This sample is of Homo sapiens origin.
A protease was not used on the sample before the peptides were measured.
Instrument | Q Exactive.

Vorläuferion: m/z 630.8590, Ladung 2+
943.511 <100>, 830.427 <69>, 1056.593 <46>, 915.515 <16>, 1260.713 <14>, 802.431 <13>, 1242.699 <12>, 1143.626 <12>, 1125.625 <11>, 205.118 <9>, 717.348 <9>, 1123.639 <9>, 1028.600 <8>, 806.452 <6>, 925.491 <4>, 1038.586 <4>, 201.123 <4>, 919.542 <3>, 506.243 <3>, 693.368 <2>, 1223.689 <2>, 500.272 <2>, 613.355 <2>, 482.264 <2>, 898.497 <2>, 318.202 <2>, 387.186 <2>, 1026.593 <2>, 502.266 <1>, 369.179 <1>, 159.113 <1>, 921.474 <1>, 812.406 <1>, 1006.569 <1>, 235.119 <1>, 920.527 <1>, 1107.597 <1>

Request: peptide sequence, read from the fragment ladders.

Precursor m/z 630.8590 at 2+ works out to 1259.703 Da neutral mass.

y-ion series, C-terminus onward, starting at 19.018 (water plus a proton):
y2 205.118: +186.100 = a gap (could be S + V, in either order)
y3 318.202: +113.084 = L/I
y? 1026.593: +708.391 = unidentified residues
y? 1123.639: +97.046 = P
How far from the last y ion to MH+? 137.07 = H

b-ion series, N-terminus onward, starting at 1.007 (a proton):
b2 235.119: +234.112 = a gap (could be A + Y, or F + S, or H + P, in either order)
b4 506.243: +271.124 = a gap (could be D + R, in either order)
b6 717.348: +211.105 = a gap (could be N + P, in either order)
b7 830.427: +113.079 = L/I
b8 943.511: +113.084 = L/I
b9 1056.593: +113.082 = L/I
b10 1143.626: +87.033 = S
From the last b ion to the whole peptide (MH+, less water): 99.07 = V

Combined: HP[271.124][211.105]LLLSV. These steps give only the mass of each gap. Mass does not tell L from I, so L stands for either.

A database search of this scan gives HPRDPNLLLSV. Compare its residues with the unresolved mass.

The gap of 271.124 is RD, calculated 271.128.
The gap of 211.105 is PN, calculated 211.096.
Total: 1259.699 Da calculated, 1259.703 Da from the precursor.

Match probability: 0.99
Ions assigned:
205.118 → y2
318.202 → y3
1026.593 → y9
1123.639 → y10
235.119 → b2
506.243 → b4
717.348 → b6
830.427 → b7
943.511 → b8
1056.593 → b9
1143.626 → b10
925.491 → b8-H2O
1038.586 → b9-H2O
1125.625 → b10-H2O
802.431 → a7
915.515 → a8
1028.600 → a9
1260.713 → parent
201.123 → int(LS)
693.368 → int(PRDPNL)